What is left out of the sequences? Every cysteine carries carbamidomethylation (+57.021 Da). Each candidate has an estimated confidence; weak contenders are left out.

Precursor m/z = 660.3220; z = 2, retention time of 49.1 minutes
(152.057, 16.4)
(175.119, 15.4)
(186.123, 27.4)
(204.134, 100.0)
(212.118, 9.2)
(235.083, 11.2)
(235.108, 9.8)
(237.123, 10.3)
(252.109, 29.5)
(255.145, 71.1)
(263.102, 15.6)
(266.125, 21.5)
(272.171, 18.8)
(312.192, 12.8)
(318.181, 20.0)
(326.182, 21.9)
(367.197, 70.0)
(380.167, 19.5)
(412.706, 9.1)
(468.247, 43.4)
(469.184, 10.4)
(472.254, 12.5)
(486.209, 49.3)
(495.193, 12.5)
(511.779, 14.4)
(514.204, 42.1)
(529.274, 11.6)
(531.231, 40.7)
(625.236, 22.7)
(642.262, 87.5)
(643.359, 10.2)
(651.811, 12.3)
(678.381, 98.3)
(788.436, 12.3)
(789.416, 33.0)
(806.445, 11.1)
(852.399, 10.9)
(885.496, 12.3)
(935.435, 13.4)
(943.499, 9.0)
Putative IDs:
  FDNHQPLTYGK: secure, 99%
Mods: none
Elemental formula: C60H86N16O18
Calculated mass: 1318.6306 Da
Explained intensity: 73%
Cleavages seen: 7 of 10
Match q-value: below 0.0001
Protein: 3'(2'),5'-bisphosphate nucleotidase CysQ (cysQ, Q5LWI1)
Location: 235-245
Organism: Ruegeria pomeroyi
Neutral mass: 1318.629 Da
Residues whose order the peaks leave open: F1-D2, P6-L7, G10-K11
Peak labels: [(204.13, "y2"), (367.20, "y3"), (468.25, "y4"), (678.38, "y6"), (806.45, "y7"), (943.50, "y8"), (472.25, "y8 2+"), (529.27, "y9 2+"), (263.10, "b2"), (514.20, "b4"), (642.26, "b5"), (852.40, "b7"), (186.12, "y2-H2O"), (788.44, "y7-H2O"), (789.42, "y7-NH3"), (625.24, "b5-NH3"), (935.44, "b8-H2O"), (235.11, "a2"), (486.21, "a4"), (651.81, "prec-NH3 2+"), (252.11, "internal NH"), (266.13, "internal HQ"), (312.19, "internal PLT"), (380.17, "internal NHQ"), (495.19, "internal DNHQ")]

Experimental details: The study's record names Alteromonas macleodii and Ruegeria pomeroyi DSS-3. Sample conditions: strain: DSS-3; material: cells; medium: glucose + acetate. enzyme=trypsin. Acquisition instrument: Orbitrap Fusion.